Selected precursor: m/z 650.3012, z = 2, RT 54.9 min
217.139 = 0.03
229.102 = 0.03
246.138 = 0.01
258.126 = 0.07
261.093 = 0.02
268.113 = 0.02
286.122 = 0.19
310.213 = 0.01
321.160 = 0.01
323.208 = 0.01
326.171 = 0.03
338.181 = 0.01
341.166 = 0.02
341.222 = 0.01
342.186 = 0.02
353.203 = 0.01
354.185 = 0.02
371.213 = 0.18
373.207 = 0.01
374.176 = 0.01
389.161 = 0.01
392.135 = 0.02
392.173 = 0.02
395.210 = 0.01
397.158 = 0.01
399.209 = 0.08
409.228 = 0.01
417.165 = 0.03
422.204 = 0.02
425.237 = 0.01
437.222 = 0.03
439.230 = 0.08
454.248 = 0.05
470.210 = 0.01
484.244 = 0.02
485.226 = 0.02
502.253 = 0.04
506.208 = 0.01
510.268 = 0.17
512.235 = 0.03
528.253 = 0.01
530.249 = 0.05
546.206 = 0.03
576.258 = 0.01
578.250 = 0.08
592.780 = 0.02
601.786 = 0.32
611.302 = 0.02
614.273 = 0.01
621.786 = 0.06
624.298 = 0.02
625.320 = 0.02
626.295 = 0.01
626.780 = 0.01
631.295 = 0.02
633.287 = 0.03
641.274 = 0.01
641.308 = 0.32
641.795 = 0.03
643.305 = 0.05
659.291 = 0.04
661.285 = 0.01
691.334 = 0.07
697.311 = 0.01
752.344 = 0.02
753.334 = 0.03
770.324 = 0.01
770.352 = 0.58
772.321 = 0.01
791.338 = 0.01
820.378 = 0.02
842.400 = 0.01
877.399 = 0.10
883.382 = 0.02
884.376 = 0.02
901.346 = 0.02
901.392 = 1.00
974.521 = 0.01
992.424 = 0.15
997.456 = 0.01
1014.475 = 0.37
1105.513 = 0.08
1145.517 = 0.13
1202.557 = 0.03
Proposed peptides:
1. GPMIMEMATYR (prob. 0.99)
Modified residues: none; Molecular formula: C55H90N14O16S3; Precursor error: +4.4 ppm; Matched intensity: 68%; Backbone bonds with an ion: 9 of 10; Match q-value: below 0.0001; Measured neutral mass: 1298.588 Da
Labelled peaks: 229.10 internal PM; 258.13 a3; 268.11 b3-H2O; 286.12 b3; 321.16 y5²⁺; 338.18 y2; 342.19 internal PMI; 371.21 a4; 374.18 internal IME; 399.21 b4; 422.20 y3-NH3; 439.23 y3; 502.25 a5; 510.27 y4; 512.24 b5-H2O; 530.25 b5; 621.79 y10²⁺; 631.30 a6; 641.27 b6-H2O; 641.31 y5; 659.29 b6; 752.34 y6-H2O; 770.35 y6; 772.32 b7-H2O; 883.38 y7-H2O; 901.39 y7; 997.46 y8-NH3; 1014.48 y8; 1145.52 y9

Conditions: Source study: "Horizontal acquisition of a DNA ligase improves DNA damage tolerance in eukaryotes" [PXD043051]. The sample was taken from Adineta vaga. The proteins had been digested by trypsin. Instrument for these spectra: timsTOF Pro.